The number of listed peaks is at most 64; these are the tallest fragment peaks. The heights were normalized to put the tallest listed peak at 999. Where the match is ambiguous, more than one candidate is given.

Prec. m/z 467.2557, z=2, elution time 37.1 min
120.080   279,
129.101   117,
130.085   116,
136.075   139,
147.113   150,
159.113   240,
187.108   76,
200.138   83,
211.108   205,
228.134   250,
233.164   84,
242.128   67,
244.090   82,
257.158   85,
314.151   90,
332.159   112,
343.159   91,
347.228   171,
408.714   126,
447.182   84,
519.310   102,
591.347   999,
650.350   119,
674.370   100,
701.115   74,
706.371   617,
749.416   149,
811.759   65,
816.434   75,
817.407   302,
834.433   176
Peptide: VQDPFSLK (0.99)
Chemical formula: C43H68N10O13
Intensity explained: 75%
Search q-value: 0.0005
Protein: BEN domain-containing protein (CELE_F12F6.1, G5EE62)
Location: 215-222
Residues whose order the peaks leave open: P4-F5, S6-L7
Fragment assignments: 591.347 [y5] | 706.371 [y6] | 817.407 [y7-NH3] | 120.080 [F immonium] | 228.134 [b2] | 211.108 [b2-NH3] | 834.433 [y7] | 347.228 [y3] | 147.113 [y1] | 408.714 [y7-H2O²⁺] | 129.101 [y1-H2O] | 130.085 [y1-NH3] | 332.159 [int. PFS] | 343.159 [b3] | 314.151 [int. PFS-H2O] | 447.182 [int. DPFS] | 200.138 [a2] | 244.090 [int. QD]

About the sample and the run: The sample is from Caenorhabditis elegans. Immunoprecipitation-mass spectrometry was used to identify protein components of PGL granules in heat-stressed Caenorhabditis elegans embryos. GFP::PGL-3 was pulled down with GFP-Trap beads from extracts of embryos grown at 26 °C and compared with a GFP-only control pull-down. Experimental condition: material: embryos; treatment: heat stress (26 °C); extract: GFP-Trap immunoprecipitation. Proteolysis: trypsin. Fragmentation was carried out by HCD, with Orbitrap Exploris 480 as the instrument.